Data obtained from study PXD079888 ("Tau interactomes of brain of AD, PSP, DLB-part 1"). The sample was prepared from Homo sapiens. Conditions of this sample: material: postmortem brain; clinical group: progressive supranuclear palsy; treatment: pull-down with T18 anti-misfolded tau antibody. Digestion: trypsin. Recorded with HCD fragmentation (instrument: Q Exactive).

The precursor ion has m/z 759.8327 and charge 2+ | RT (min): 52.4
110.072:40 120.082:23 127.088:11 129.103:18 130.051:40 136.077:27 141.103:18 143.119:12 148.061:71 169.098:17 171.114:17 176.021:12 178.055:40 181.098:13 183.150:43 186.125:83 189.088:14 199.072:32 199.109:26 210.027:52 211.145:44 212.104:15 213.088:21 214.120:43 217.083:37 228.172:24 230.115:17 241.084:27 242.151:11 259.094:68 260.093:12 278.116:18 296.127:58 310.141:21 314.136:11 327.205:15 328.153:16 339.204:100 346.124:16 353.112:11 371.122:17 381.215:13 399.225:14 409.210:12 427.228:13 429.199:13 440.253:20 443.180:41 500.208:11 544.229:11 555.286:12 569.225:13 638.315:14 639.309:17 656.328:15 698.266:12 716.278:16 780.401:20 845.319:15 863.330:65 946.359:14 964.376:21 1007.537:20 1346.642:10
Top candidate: ESPLQTPTEDGSEE
Probability correct: 90%
Mods: none
Chemical formula: C61H95N15O30
Calculated monoisotopic mass: 1517.6369 Da
Matched intensity: 45%
Species: Homo sapiens
Precursor neutral mass: 1517.651 Da
Peak assignments:
130.05: y1-H2O
148.06: y1
189.09: a2
199.07: b2-H2O
217.08: b2
259.09: y2-H2O
296.13: b3-H2O
310.14: int PTE-H2O
314.14: b3
328.15: int PTE
339.20: int PLQ
346.12: y3-H2O
409.21: b4-H2O
429.20: int TPTE
440.25: int PLQT
443.18: int PTED
555.29: b5
638.32: b6-H2O
656.33: b6
845.32: y8-H2O
863.33: y8
946.36: y9-H2O
964.38: y9